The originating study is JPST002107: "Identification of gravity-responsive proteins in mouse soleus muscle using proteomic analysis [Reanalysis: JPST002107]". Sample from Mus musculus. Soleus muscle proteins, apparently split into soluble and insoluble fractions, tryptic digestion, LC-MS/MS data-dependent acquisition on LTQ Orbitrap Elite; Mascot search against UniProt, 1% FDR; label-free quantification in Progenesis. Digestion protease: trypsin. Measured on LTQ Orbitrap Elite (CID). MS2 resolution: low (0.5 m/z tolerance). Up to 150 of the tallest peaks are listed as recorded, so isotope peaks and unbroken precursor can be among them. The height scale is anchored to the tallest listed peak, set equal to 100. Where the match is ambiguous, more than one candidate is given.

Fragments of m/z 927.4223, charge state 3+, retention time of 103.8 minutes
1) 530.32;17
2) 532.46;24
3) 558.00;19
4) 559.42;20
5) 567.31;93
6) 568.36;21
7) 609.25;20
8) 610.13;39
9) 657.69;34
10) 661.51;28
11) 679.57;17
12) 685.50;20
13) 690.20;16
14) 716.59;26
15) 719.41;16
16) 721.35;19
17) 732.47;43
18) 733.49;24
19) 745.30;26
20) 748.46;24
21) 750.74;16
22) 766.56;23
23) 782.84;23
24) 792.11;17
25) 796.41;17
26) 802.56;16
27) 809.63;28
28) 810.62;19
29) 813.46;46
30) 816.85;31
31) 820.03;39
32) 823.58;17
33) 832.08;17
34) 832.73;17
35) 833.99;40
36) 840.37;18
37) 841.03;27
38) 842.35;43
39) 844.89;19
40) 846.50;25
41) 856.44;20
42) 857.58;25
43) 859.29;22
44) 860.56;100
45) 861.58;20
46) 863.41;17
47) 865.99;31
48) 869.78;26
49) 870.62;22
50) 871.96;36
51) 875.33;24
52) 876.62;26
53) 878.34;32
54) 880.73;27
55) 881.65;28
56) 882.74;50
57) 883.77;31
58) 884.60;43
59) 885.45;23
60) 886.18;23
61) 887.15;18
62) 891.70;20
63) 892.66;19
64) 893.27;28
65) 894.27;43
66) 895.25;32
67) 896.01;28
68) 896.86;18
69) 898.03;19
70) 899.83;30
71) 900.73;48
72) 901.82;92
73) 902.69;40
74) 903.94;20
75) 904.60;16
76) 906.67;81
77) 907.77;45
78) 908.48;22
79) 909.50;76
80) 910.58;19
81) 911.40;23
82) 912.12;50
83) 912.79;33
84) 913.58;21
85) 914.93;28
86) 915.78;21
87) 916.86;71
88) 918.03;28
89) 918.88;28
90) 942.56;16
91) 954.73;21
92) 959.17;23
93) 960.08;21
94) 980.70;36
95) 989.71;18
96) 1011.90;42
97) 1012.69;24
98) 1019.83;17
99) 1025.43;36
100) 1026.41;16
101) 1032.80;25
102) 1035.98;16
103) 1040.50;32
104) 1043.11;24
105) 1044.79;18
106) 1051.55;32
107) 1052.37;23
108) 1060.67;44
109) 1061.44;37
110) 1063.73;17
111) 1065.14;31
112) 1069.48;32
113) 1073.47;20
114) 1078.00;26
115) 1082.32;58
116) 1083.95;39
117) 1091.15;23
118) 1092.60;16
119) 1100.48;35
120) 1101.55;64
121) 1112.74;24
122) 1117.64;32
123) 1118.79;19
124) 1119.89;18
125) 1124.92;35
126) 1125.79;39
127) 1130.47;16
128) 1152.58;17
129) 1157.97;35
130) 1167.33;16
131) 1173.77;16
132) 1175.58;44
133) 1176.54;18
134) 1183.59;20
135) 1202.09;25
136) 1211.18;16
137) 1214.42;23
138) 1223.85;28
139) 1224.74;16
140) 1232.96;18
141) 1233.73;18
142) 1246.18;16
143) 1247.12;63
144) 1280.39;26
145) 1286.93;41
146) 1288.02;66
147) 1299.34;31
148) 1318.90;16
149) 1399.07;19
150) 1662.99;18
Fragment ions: 532.46 y5, 732.47 y7 +AE, 1051.55 y19 2+, 1232.96 y22 2+ +TYV, 1073.47 b9, 796.41 b13 2+, 832.08 b14 2+ +A, 860.56 b15 2+ +G, 1025.43 b18 2+ +AEQ[Deamidated], 1060.67 b19 2+ +A, 1124.92 b20 2+ +E, 1175.58 b21 2+ +T, 1211.18 b22 2+ +A, 733.49 y7 13C
ID: AIMTYVSC[Carbamidomethyl]FYHAFAGAEQ[Deamidated]AETAANR
Confidence: 15%
Could also be: AIMTYVSC[Carbamidomethyl]FYHAFAGAEQAETAANR as its M+1 isotope [10%]
Measured neutral mass: 2779.245 Da